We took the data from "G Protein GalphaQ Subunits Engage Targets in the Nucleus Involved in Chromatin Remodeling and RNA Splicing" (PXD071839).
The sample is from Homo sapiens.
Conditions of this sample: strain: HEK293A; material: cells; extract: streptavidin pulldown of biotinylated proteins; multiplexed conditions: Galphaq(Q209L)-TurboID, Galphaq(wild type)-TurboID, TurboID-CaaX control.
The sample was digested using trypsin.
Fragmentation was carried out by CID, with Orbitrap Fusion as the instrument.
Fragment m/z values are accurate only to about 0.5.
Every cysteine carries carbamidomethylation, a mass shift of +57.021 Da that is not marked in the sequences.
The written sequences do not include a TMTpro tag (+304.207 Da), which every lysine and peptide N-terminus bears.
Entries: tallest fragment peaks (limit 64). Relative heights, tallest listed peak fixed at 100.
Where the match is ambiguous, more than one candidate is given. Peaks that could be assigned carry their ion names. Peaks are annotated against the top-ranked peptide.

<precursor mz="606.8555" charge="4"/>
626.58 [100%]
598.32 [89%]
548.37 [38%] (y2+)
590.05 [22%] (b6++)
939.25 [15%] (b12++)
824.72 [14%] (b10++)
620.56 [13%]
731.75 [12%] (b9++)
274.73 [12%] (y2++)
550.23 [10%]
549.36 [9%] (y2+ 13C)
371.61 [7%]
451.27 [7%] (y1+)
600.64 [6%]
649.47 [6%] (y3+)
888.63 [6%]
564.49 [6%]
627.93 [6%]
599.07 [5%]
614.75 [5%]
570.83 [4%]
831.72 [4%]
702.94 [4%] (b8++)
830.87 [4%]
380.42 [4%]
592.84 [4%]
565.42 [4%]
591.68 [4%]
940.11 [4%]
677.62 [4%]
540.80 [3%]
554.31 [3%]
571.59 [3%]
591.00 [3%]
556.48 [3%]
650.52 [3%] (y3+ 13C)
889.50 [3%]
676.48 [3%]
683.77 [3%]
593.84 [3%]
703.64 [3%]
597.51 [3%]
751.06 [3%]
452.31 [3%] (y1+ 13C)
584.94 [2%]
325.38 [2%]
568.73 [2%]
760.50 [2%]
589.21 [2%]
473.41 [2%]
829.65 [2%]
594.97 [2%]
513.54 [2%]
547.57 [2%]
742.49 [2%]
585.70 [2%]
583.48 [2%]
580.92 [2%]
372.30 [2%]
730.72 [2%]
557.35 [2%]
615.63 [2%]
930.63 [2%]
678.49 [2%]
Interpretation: AGLKEAPEGWQTPK (very high, 99%)
Chemical formula: C92[13C]21H181N21[15N]6O30 | Precursor mass error: -2.7 ppm | Matched intensity: 28% | Source protein: Small ribosomal subunit protein mS38 (AURKAIP1, Q9NWT8) | Position in protein: 180-193 | Neutral mass: 2423.393 Da | Order not fixed by the main ion series: A1-A6, P7-E8